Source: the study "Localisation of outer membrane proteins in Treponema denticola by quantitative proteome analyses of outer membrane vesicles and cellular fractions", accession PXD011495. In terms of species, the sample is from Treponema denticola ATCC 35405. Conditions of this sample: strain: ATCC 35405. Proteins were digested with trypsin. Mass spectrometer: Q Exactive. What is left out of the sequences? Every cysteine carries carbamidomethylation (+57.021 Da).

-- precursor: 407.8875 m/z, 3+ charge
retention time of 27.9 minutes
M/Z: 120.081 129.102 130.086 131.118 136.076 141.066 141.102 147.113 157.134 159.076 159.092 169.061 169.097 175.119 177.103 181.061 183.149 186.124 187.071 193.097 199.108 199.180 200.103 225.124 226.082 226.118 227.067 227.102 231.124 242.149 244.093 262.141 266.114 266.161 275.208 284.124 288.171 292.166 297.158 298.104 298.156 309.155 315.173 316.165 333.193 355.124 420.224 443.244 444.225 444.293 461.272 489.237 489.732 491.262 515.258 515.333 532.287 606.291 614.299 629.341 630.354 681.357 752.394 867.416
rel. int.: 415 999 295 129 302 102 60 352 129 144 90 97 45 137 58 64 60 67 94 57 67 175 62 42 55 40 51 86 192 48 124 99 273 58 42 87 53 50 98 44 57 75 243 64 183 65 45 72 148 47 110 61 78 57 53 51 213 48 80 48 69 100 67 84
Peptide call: ILQDAGYKADK, 99%
PTMs: none; Monoisotopic mass: 1220.6401 Da; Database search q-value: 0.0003; Protein match: Oligopeptide/dipeptide ABC transporter, periplasmic peptide-binding protein (TDE_0398, Q73QP5); Position in protein: 353-363; Protein's organism: Treponema denticola; Precursor neutral mass: 1220.641 Da; Stretches of unproven order: I1-Q3, G6-Y7, K8-A9
Peak labels: 129.102: y1-18; 130.086: y1-17; 136.076: immonium Y; 147.113: y1; 199.180: a2; 244.093: int(DAG); 262.141: y2; 420.224: int(AGYK); 461.272: y4; 489.237: y9-18^2; 489.732: y9-17^2; 681.357: y6; 752.394: y7; 867.416: y8